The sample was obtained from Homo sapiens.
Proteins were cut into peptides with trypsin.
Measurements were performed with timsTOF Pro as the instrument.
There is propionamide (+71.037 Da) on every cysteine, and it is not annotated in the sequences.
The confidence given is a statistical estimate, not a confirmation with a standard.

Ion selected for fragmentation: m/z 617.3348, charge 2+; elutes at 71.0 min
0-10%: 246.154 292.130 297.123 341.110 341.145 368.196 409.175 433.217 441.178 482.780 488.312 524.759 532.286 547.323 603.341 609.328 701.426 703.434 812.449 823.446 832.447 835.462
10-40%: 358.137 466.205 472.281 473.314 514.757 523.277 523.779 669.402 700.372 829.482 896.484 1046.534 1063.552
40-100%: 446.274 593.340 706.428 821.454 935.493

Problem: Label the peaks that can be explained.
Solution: 246.154: y2, 446.274: y4, 593.340: y5, 706.428: y6, 821.454: y7, 935.493: y8, 1063.552: y9, 532.286: y9²⁺, 1046.534: y9-NH3, 523.277: y9-H2O²⁺, 358.137: int. QND, 523.779: y9-H2O²⁺ iso1

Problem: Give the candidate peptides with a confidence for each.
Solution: GLQNDLFSLAR (confidence 99%)

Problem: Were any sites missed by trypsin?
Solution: There are none.

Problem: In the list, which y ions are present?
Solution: y2, y4, y5, y6, y7, y8 and y9.

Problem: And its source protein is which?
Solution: Puromycin-sensitive aminopeptidase (NPEPPS, P55786), residues 617 to 627.

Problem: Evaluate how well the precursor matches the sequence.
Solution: Against the calculated m/z of 617.3329, the error is +3.0 ppm.